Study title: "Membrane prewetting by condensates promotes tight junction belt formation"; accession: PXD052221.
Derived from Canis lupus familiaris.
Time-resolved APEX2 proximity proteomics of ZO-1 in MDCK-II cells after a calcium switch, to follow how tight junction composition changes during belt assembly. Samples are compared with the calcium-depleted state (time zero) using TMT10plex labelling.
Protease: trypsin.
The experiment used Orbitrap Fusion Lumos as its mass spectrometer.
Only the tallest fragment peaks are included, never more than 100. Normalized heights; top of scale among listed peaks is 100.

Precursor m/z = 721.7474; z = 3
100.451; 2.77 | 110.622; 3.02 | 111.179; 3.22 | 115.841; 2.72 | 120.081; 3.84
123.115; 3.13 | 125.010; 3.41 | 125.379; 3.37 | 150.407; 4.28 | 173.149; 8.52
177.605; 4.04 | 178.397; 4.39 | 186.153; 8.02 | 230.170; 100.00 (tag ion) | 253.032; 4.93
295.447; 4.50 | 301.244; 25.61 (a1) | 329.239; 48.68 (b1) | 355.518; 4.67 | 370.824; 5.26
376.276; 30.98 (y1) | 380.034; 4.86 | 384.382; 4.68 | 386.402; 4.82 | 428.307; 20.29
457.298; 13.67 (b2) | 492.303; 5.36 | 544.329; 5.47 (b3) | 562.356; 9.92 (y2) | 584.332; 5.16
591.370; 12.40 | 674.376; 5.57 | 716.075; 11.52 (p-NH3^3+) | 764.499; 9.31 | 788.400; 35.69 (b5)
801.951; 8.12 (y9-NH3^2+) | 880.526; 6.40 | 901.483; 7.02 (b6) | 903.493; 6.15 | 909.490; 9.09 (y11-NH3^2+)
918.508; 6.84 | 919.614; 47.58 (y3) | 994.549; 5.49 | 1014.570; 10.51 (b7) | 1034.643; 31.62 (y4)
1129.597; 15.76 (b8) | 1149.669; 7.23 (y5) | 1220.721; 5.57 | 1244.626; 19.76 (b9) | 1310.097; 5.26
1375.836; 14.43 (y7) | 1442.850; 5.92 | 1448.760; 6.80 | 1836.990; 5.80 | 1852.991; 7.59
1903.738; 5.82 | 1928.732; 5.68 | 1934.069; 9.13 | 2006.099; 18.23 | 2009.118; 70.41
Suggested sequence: (+229.16)-VQSEDLLDDK(+229.16)WK(+229.16) (almost certain)
Molecular formula: C89[13C]12H162N19[15N]3O29; Monoisotopic mass: 2162.2192 Da; Precursor mass error: +0.6 ppm; Backbone bonds with an ion: 10 of 11; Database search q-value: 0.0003; Protein's organism: Canis lupus; Measured neutral mass: 2162.220 Da; Stretches of unproven order: E4-D5